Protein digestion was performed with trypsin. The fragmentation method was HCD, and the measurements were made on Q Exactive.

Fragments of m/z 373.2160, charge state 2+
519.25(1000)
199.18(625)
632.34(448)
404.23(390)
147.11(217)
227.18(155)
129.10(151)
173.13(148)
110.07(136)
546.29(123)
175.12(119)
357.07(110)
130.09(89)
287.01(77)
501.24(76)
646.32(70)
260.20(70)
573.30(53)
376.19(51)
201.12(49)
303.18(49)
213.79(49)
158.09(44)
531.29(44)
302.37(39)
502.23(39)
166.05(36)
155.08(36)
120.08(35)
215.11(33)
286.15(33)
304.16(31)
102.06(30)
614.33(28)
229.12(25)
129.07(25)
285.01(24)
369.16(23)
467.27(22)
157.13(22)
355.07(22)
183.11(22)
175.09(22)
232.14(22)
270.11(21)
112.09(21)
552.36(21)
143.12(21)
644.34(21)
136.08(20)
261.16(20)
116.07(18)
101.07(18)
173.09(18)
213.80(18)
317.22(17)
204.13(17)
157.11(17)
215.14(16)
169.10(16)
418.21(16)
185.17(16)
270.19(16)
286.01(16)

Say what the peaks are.
175.12 (y1), 232.14 (y2), 303.18 (y3), 404.23 (y4), 519.25 (y5), 632.34 (y6), 227.18 (b2), 157.11 (y1-H2O), 158.09 (y1-NH3), 215.11 (y2-NH3), 286.15 (y3-NH3), 501.24 (y5-H2O), 502.23 (y5-NH3), 614.33 (y6-H2O), 199.18 (a2), 101.07 (internal AG-CO), 129.07 (internal AG), 155.08 (internal TA-H2O), 173.09 (internal TA), 201.12 (internal LD-CO), 229.12 (internal LD), 112.09 (imm R-NH3)

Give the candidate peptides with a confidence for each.
  ILDTAGR (firm, 99%)

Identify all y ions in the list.
y1, y2, y3, y4, y5 and y6.

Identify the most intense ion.
Peak at m/z 519.25, assigned y5: the last 5 residues (DTAGR), charge 1+.

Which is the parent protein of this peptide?
Signal recognition particle protein (ffh, A0AAP3HFS4), residues 188 to 194.